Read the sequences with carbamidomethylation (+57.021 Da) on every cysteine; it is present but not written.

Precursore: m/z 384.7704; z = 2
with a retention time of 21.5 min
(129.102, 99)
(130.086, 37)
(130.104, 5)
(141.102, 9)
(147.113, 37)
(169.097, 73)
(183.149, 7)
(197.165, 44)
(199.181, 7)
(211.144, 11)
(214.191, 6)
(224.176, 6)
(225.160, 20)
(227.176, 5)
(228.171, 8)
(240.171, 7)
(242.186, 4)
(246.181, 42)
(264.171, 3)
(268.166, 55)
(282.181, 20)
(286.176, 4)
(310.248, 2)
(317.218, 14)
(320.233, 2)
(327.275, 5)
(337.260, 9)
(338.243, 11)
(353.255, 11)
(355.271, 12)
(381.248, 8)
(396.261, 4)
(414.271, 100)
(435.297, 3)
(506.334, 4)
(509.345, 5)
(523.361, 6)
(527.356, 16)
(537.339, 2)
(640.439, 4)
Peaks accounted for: y1 +K (147.113), y2 +V (246.181), y3 +A (317.218), y4 +P (414.271), y5 +I (527.356), y6 +I (640.439), b2 +KI (242.186), b3 +I (355.271), b5 +PA (523.361), y1-H2O (129.102), y1-NH3 (130.086), y2-H2O (228.171), y4-H2O (396.261), b2-H2O (224.176), b2-NH3 (225.160), b3-H2O (337.260), b3-NH3 (338.243), b4-NH3 (435.297), b5-NH3 (506.334), a2 (214.191), a3 (327.275), int PA-CO (141.102), int PA (169.097), int IP-CO (183.149), int II-CO (199.181), int IP (211.144), int II (227.176), int PAV (268.166), int IPA (282.181), int IPAV (381.248), y1-H2O iso1 (130.104)
Assignment: KIIPAVK
Confidence: very strong, 99%
Also possible: nothing close
Molecular formula: C37H69N9O8
Calculated mass: 767.5269 Da
Precursor error: -0.9 ppm
Matched intensity: 89%
Stretches of unproven order: none

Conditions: The sample: run type: standard. The spectra were recorded with HCD fragmentation. These are synthetic peptides, not a digest.